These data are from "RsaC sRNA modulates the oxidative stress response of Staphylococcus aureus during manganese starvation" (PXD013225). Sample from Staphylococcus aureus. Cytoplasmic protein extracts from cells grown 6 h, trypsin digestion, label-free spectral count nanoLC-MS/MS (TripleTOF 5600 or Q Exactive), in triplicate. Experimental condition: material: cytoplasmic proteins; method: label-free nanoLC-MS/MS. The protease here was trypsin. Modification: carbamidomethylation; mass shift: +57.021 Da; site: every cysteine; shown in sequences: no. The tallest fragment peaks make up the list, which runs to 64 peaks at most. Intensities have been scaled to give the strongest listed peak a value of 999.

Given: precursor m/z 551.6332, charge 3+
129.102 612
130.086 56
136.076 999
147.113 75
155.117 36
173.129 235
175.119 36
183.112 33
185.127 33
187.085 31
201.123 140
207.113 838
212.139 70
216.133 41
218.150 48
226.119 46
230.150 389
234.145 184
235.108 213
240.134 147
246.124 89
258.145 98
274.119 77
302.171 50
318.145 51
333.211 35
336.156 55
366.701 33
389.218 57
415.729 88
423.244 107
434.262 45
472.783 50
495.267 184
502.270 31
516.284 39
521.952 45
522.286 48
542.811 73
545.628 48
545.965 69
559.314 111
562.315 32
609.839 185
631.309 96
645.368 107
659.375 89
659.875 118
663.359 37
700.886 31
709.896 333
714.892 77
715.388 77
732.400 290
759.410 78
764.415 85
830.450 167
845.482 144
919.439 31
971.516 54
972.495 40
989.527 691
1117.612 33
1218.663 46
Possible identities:
#1 AYTVTKPQTTQTVSK	99%
Modified residues: none
Theoretical neutral mass: 1651.8781 Da
Error: -0.2 ppm
Share of listed intensity explained: 74%
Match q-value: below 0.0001
Measured neutral mass: 1651.878 Da
Order not fixed by the main ion series: A1-Y2, P7-Q8
Interpreted peaks:
* 129.102 = y1-H2O
* 130.086 = y1-NH3
* 136.076 = Y immonium
* 147.113 = y1
* 173.129 = TV-CO internal
* 183.112 = TV-H2O internal
* 201.123 = TV internal
* 207.113 = a2
* 212.139 = TK-H2O internal
* 216.133 = y2-H2O
* 226.119 = PQ internal
* 230.150 = TK internal
* 234.145 = y2
* 235.108 = b2
* 302.171 = TVT internal
* 318.145 = b3-H2O
* 333.211 = y3
* 336.156 = b3
* 434.262 = y4
* 495.267 = y9^2
* 545.628 = precursor-H2O^3
* 545.965 = precursor-H2O^3 isotope
* 559.314 = y10^2
* 562.315 = y5
* 609.839 = y11^2
* 659.375 = y12^2
* 659.875 = y12^2 isotope
* 700.886 = y13-H2O^2
* 709.896 = y13^2
* 764.415 = y7
* 971.516 = y9-H2O
* 972.495 = y9-NH3
* 989.527 = y9
* 1117.612 = y10
* 1218.663 = y11